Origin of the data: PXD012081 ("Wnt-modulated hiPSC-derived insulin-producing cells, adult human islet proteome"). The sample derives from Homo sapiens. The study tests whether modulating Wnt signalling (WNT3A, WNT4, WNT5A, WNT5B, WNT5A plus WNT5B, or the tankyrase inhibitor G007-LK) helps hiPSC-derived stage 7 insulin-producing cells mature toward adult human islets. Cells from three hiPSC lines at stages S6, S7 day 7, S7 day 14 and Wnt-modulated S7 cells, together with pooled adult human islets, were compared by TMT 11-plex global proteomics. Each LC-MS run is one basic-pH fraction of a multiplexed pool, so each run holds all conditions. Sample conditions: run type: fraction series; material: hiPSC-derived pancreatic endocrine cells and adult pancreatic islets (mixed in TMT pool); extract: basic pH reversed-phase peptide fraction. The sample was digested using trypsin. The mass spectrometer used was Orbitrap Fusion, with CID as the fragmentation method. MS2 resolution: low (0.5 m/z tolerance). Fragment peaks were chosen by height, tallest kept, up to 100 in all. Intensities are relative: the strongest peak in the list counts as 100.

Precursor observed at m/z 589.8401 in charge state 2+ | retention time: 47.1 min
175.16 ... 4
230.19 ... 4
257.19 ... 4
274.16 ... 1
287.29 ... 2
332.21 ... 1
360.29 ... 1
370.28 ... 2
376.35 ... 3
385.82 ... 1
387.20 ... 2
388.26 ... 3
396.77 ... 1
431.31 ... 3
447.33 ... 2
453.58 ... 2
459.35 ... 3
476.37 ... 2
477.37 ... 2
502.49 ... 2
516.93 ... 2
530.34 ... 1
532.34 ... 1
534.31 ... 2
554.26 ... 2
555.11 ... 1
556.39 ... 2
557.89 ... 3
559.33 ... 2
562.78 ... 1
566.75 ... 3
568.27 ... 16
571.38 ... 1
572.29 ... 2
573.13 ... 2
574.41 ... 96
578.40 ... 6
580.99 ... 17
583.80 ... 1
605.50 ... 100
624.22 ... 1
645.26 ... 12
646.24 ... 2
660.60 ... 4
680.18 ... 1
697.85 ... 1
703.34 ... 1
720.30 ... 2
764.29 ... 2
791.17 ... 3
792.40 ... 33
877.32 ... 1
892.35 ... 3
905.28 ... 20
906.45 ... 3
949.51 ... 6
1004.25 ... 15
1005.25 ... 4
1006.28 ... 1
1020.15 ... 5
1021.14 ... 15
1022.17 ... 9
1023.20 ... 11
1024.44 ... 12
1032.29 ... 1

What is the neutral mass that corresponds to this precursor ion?
A neutral mass of 1177.666 Da follows from (m/z − 1.00728) × 2.

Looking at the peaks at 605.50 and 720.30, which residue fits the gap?
The spacing of 114.80 matches aspartate (D), whose residue mass is 115.03.

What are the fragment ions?
175.16 y1 +R, 605.50 y5, 720.30 y6 +D, 892.35 y8 +TA, 287.29 b1 +[TMT6plex]-G, 388.26 b2 +T, 459.35 b3 +A, 574.41 b4 +D, 645.26 b5 +A, 792.40 b6 +F, 905.28 b7 +I, 1004.25 b8 +V, 257.19 y2-17, 431.31 a3, 764.29 a6, 580.99 precursor-18^2+, 646.24 b5 13C, 906.45 b7 13C, 1005.25 b8 13C

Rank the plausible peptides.
[TMT6plex]-GTADAFIVR 99%

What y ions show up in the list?
y1, y5, y6 and y8.

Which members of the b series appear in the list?
b1, b2, b3, b4, b5, b6, b7 and b8.